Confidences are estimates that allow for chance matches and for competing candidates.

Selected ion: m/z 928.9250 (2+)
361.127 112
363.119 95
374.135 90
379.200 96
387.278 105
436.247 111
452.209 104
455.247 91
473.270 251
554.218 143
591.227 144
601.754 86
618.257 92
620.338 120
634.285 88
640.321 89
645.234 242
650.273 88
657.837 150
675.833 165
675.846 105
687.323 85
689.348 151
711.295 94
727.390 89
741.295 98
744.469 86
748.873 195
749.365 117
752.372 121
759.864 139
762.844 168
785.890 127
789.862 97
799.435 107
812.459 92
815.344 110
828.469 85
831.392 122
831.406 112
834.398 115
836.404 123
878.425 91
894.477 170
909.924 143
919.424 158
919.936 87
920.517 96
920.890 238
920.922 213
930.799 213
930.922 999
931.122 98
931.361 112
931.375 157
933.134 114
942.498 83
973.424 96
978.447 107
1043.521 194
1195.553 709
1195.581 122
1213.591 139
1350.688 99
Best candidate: DNMFHGLGTYTFPTGAK
Chance of being right: 90%
PTMs: none; Formula: C84H121N21O25S; Share of listed intensity explained: 13%; Backbone bonds with an ion: 6 of 16
Labelled peaks:
473.270,y5
620.338,y6
748.873,y14 2+
645.234,b5
815.344,b7
973.424,b9
1195.581,y12-NH3
919.936,parent-H2O 2+

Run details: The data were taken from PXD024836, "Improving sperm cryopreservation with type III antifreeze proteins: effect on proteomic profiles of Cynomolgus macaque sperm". Experimental condition: organism: Macaca fascicularis; material: sperm. Proteins were subjected to digestion with trypsin. The experiment used timsTOF Pro as its mass spectrometer.